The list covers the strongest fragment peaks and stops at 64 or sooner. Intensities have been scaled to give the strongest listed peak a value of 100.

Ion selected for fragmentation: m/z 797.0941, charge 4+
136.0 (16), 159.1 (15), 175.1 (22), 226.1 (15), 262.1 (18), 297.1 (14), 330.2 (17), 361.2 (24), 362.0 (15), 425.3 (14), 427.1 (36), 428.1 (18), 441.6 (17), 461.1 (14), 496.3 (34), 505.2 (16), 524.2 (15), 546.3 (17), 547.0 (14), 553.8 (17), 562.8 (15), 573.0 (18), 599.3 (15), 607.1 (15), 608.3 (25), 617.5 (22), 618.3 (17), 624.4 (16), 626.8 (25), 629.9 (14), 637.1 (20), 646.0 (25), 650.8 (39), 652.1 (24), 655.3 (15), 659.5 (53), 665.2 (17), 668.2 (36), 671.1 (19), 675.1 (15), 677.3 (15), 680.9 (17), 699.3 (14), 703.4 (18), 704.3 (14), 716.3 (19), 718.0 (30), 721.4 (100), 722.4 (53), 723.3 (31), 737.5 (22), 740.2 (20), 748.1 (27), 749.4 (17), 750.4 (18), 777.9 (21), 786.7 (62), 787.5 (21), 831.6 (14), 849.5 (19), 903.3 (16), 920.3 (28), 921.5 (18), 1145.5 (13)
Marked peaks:
| m/z | ion |
|---|---|
| 175.1 | y1 +R |
| 425.3 | y3 +IH |
| 496.3 | y4 +A |
| 624.4 | y5 +Q |
| 721.4 | y6 +P |
| 361.2 | y6^2+ |
| 849.5 | y7 +Q |
| 920.3 | y8 +A |
| 1145.5 | y10 +PQ |
| 607.1 | b6 |
| 562.8 | b10^2+ |
| 626.8 | b11^2+ +Q |
| 677.3 | b12^2+ +T |
| 703.4 | y6-18 |
| 786.7 | y13^2+ or y14-98^2+ |
| 136.0 | immonium Y |
| 722.4 | y6 13C |
| 921.5 | y8 13C |
Candidate peptides:
1. EDSSGMHHENQTYPPYS[Phospho]PQAQPQAIHR, probability 90%
2. EDSSGMHHENQTYPPY[Phospho]SPQAQPQAIHR, probability 5%
PTMs: phosphorylation on S17; Molecular formula: C132H194N41O48PS; Monoisotopic mass: 3184.3458 Da; Mass error: +0.5 ppm; Bond coverage: 12 of 26; Source protein: Tight junction protein 1 (Tjp1, P39447); Order taken from the database: E1-M6, H7-N10, Y13-S17, P18-Q19, I25-H26

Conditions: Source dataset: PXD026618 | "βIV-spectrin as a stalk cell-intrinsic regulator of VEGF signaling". The biological material was derived from Mus musculus. The sample: material: endothelial cells; extract: phosphopeptide enrichment, Fe-NTA. Measured on Orbitrap Fusion Lumos. MS2 resolution: low (0.5 m/z tolerance).